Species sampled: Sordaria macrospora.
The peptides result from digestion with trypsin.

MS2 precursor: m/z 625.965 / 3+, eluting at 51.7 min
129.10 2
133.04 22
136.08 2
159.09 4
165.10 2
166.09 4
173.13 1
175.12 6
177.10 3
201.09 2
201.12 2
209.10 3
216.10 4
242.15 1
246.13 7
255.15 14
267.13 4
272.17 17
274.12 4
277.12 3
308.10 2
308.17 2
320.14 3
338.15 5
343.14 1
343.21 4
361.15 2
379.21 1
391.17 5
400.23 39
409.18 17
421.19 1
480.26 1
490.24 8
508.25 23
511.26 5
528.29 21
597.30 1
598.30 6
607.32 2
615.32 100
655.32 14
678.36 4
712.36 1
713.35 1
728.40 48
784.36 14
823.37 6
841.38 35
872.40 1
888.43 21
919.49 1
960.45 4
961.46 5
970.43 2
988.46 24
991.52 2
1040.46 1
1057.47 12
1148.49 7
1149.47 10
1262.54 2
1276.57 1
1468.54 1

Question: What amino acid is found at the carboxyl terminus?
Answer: R (arginine).

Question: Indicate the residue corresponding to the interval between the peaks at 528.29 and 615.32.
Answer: The match is serine (S): gap 87.03, residue mass 87.03.

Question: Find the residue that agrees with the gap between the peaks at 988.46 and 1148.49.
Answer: A residue mass of 160.03, that of cysteine (C) with carbamidomethylation, matches the observed gap of 160.03.

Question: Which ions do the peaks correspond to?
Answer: 175.12 y1; 272.17 y2; 343.21 y3; 400.23 y4; 528.29 y5; 615.32 y6; 728.40 y7; 888.43 y8; 201.09 b2; 338.15 b3; 409.18 b4; 508.25 b5; 655.32 b6; 784.36 b7; 841.38 b8; 988.46 b9; 1148.49 b10; 255.15 y2-NH3; 511.26 y5-NH3; 597.30 y6-H2O; 598.30 y6-NH3; 320.14 b3-H2O; 391.17 b4-H2O; 490.24 b5-H2O; 823.37 b8-H2O; 480.26 a5; 173.13 int(IS-CO); 201.12 int(IS); 209.10 int(AH); 216.10 int(SQ); 246.13 int(C(cam)I-CO); 274.12 int(C(cam)I); 277.12 int(FE); 308.10 int(FC(cam)); 308.17 int(HAV); 343.14 int(C(cam)IS-H2O); 361.15 int(C(cam)IS); 379.21 int(AHAV); 421.19 int(FC(cam)I); 133.04 Imm-C(cam)

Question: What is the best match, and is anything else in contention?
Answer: EAHAVFEGFC(cam)ISQGAPR
Estimated confidence: 99%